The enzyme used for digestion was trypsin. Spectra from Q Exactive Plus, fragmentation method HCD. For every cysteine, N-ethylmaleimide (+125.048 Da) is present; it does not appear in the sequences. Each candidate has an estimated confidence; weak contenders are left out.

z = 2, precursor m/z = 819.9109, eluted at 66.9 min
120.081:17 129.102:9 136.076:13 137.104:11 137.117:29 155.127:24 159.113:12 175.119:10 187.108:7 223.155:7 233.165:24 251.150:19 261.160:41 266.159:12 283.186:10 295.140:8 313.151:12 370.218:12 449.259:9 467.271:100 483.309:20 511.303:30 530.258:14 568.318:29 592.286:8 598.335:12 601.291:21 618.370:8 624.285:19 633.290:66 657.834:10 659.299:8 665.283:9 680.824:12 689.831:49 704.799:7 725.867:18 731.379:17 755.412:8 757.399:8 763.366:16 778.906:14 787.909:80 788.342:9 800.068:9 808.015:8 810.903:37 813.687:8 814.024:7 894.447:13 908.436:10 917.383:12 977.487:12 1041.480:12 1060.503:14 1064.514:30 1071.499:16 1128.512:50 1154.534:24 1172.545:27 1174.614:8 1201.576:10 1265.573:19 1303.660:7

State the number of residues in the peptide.
13 residues.

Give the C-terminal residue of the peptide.
Lysine, K.

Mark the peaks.
y1 155.127, y2 283.186, y3 370.218, y4 467.271, y5 568.318, y6 731.379, y7 894.447, y8 1041.480, y9 1128.512, y10 1265.573, y10++ 633.290, y11++ 689.831, y12++ 763.366, b2 261.160, b4 511.303, b5 598.335, b7 908.436, b8 1071.499, b9 1172.545, y1-H2O 137.117, y2-NH3 266.159, y4-H2O 449.259, y8-CH4SO 977.487, y9-CH4SO 1064.514, y10-CH4SO 1201.576, y10-CH4SO++ 601.291, y10-H2O++ 624.285, y11-CH4SO++ 657.834, y11-H2O++ 680.824, b9-H2O 1154.534, a2 233.165, a4 483.309, precursor-CH4SO++ 787.909, precursor-H2O++ 810.903, internal LH-CO 223.155, internal LH 251.150, internal PSQ-H2O 295.140, internal PSQ 313.151, imm. F 120.081, imm. Y 136.076

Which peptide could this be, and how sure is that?
LFLHSM[Oxidation]YYTPSQK[Label:13C(6)15N(2)], probability 99%

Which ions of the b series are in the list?
b2, b4, b5, b7, b8 and b9.

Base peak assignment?
The peak at m/z 467.271 is the ion y4, which here means the last 4 residues (PSQK), charge 1+.